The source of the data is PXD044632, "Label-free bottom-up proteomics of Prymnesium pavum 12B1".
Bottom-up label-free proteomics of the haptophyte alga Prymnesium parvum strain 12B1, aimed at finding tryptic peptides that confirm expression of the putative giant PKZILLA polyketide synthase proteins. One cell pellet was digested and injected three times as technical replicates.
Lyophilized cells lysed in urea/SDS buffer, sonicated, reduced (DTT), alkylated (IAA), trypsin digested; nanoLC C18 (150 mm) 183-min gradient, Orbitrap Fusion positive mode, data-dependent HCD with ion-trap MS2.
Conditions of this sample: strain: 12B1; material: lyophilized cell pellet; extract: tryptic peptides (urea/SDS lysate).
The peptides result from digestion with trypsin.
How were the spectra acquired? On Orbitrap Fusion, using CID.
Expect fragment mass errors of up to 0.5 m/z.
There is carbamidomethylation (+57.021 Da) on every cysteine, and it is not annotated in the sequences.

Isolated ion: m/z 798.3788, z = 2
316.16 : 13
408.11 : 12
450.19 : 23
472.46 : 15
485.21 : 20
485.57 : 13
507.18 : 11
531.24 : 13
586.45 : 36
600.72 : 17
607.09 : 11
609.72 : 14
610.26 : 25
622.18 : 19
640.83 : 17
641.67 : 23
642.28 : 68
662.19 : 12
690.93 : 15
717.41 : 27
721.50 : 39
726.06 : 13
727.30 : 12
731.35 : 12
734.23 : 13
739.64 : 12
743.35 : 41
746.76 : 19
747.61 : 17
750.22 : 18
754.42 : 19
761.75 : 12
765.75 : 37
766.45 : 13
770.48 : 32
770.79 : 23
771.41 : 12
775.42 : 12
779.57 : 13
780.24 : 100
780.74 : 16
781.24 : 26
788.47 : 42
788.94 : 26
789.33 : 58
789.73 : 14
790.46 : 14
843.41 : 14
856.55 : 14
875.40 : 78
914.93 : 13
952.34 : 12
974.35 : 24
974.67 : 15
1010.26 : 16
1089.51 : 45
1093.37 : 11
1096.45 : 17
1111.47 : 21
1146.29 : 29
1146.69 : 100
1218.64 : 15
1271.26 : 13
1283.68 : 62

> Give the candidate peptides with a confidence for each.
(fo)-NAVHGDVSAMTPGGVR
Estimated confidence: 0.85

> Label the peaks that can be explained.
{"y12": 1146.69, "y9": 875.40, "y13++": 642.28, "y13": 1283.68, "p-H2O++": 789.33, "y11": 1089.51, "y8": 788.47, "b7": 721.50, "y6": 586.45, "y7": 717.41, "y10": 974.35, "b4": 450.19, "b11": 1111.47, "y5": 485.21, "b6": 622.18, "b10": 1010.26, "b5": 507.18, "b11-H2O": 1093.37}

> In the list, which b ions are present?
b4, b5, b6, b7, b10 and b11.

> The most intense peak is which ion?
What appears at m/z 1146.69 is y12, namely the last 12 residues (GDVSAMTPGGVR), charge 1+.

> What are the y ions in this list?
y5, y6, y7, y8, y9, y10, y11, y12 and y13.